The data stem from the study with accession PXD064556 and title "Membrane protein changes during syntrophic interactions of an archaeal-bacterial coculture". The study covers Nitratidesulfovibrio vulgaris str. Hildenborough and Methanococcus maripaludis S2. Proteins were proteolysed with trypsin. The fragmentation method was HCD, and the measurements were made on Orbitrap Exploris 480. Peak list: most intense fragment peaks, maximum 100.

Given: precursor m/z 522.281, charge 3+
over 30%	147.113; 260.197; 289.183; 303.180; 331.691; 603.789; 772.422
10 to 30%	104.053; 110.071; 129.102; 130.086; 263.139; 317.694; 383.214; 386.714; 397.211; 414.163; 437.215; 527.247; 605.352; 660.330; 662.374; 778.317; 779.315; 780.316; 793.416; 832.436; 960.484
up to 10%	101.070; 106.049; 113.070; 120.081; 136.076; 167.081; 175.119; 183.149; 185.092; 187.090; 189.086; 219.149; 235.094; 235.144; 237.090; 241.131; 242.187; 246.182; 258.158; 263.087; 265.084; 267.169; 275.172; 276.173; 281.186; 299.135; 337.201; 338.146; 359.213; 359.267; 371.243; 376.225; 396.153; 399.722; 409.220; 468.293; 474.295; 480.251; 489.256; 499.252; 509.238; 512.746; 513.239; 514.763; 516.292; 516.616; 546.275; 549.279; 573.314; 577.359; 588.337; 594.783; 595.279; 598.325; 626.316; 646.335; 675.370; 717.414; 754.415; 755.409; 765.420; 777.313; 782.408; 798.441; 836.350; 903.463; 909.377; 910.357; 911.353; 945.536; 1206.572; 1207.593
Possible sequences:
1. TRLPHGMPSNDLVK (confidence 50%)
2. TRLPHGMPSNDIVK (confidence 50%)
Mass alone cannot separate the I and L versions.
Observed mass: 1563.821 Da
Peak identities (first sequence): imm M at 104.053 | imm H at 110.071 | y1-H2O at 129.102 | y1-NH3 at 130.086 | y1 at 147.113 | int PS-H2O at 167.081 | int PS at 185.092 | b2-NH3 at 241.131 | y2 at 246.182 | b2 at 258.158 | int PSN at 299.135 | b5(2+) at 303.180 | b6(2+) at 331.691 | y3 at 359.267 | b3 at 371.243 | y7(2+) at 386.714 | b7(2+) at 397.211 | int PSND at 414.163 | b4 at 468.293 | y4 at 474.295 | b9-H2O(2+) at 480.251 | b9(2+) at 489.256 | int PSNDL at 527.247 | b10(2+) at 546.275 | y10(2+) at 549.279 | a5 at 577.359 | y5 at 588.337 | b11-H2O(2+) at 594.783 | b11-NH3(2+) at 595.279 | b11(2+) at 603.789 | b5 at 605.352 | int PSNDLV at 626.316 | b12(2+) at 660.330 | b6 at 662.374 | y6 at 675.370 | y7-H2O at 754.415 | a7 at 765.420 | y7 at 772.422 | b7 at 793.416 | y8 at 903.463 | y9 at 960.484 | b11 at 1206.572